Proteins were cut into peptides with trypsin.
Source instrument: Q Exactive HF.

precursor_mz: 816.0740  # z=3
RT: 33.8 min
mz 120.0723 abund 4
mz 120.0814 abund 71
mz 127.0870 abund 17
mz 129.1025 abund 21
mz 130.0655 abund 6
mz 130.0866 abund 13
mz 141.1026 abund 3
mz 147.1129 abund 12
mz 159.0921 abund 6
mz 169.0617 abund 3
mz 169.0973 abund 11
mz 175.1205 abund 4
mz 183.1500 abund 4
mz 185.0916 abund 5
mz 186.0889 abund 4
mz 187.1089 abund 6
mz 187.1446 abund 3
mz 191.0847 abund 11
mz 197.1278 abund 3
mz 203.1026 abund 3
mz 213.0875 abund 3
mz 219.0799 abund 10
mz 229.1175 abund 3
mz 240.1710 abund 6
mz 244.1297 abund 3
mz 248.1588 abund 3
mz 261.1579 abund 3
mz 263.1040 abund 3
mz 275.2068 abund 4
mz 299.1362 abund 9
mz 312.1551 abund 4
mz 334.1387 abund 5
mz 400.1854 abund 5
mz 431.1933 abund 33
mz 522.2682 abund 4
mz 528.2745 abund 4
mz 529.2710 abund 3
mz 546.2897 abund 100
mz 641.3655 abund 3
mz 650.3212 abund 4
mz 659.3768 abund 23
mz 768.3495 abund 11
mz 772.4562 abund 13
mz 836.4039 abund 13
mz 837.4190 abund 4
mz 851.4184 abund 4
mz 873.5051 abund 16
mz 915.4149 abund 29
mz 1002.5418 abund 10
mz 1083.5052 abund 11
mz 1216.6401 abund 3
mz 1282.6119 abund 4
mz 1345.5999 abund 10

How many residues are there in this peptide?
Its length is 22 residues.

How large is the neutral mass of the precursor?
By the relation M = (m/z − 1.00728) × 3, M is 2445.200 Da.

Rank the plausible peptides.
M[Oxidation]AGQVHQFPAFDVETLLPSNTK
Chance of being right: 99%

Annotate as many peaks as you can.
147.1129 -> y(1); 248.1588 -> y(2); 546.2897 -> y(5); 659.3768 -> y(6); 772.4562 -> y(7); 873.5051 -> y(8); 1002.5418 -> y(9); 1216.6401 -> y(11); 219.0799 -> b(2); 768.3495 -> b(7); 915.4149 -> b(8); 1083.5052 -> b(10); 1345.5999 -> b(12); 129.1025 -> y(1)-H2O; 130.0866 -> y(1)-NH3; 528.2745 -> y(5)-H2O; 641.3655 -> y(6)-H2O; 851.4184 -> b(8)-CH4SO; 191.0847 -> a(2); 141.1026 -> internal PA-CO; 169.0973 -> internal PA; 185.0916 -> internal PS; 186.0889 -> internal GQ; 229.1175 -> internal VE; 263.1040 -> internal FD; 299.1362 -> internal PSN; 334.1387 -> internal AFD; 400.1854 -> internal PSNT; 431.1933 -> internal PAFD; 120.0814 -> immonium F

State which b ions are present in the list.
b2, b7, b8, b10 and b12.

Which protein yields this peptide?
carbonic anhydrase (CA4, A0A1B0Y987), residues 190 to 211.